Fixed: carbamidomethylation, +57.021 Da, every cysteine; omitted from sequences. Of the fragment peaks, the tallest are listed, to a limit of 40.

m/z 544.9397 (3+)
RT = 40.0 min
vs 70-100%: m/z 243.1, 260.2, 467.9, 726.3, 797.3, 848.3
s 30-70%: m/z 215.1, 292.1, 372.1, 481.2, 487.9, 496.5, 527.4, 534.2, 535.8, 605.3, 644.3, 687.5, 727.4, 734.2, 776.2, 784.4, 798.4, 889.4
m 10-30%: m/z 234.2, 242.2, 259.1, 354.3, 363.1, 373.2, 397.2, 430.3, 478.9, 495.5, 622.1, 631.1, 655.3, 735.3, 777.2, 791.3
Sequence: MQLEELINQHYSK [very strong, 99%]
Modifications: none; Molecular formula: C71H113N19O23S; Precursor mass error: -0.3 ppm; Explained intensity: 24%; Cleavages seen: 6 of 12; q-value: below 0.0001; Protein: HTH-type transcriptional regulator GlvR (glvR, P54717); Neutral mass: 1631.797 Da; Order taken from the database: M1-Q2, L3-L6, N8-Q9, S12-K13
Fragment assignments: y2 = 234.2; b2-H2O = 242.2; b2 = 260.2; y3 = 397.2; y4 = 534.2; b5 or y10²⁺ = 631.1; y11²⁺ = 687.5; y6 = 776.2; y6 isotope = 777.2; y7 = 889.4

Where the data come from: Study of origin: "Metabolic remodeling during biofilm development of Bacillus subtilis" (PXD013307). The sample originates from Bacillus subtilis subsp. subtilis NCIB 3610 = ATCC 6051 = DSM 10. The sample: strain: NCIB 3610; material: pellicle biofilm cells; time: 28 h. Digestion enzyme: trypsin. The peptide ions were fragmented by HCD. MS2 resolution: low (0.5 m/z tolerance).